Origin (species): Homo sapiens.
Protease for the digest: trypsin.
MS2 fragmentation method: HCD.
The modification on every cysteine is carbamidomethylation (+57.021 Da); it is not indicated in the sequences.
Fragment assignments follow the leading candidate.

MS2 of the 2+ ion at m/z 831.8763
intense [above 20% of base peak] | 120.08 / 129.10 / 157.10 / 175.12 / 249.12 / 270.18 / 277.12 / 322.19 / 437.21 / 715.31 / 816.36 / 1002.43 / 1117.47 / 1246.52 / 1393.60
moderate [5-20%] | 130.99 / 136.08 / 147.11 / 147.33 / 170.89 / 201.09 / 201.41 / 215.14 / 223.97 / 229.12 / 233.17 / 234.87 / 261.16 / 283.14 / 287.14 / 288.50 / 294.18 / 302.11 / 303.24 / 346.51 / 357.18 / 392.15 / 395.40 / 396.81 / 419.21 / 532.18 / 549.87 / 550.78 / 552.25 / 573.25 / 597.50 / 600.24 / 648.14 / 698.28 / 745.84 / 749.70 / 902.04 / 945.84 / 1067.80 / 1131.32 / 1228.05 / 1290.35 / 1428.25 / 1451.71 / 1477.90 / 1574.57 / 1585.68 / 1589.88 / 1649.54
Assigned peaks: 175.12 -> y1 +R, 322.19 -> y2 +F, 437.21 -> y3 +D, 552.25 -> y4 +D, 715.31 -> y5 +Y, 816.36 -> y6 +T, 1002.43 -> y7 +W, 1117.47 -> y8 +D, 1246.52 -> y9 +E, 157.10 -> b1 +[Carbamyl]-L, 270.18 -> b2 +L, 419.21 -> y3-H2O, 698.28 -> y5-NH3, 129.10 -> a1, 233.17 -> internal LF-CO, 249.12 -> internal FE-CO, 261.16 -> internal LF, 277.12 -> internal FE, 302.11 -> internal DW, 392.15 -> internal FED, 120.08 -> Imm-F, 136.08 -> Imm-Y
Hits:
1) [Carbamyl]-LLFEDWTYDDFR: confident
Mods: carbamylation on the N-terminus
Theoretical neutral mass: 1661.7362 Da
Mass error: +1.1 ppm
Explained intensity: 64%
Backbone bonds with an ion: 11 of 11
Protein match: Chitinase domain-containing protein 1 (CHID1, Q9BWS9)
Protein positions: 150-161
Order not shown by the fragments: none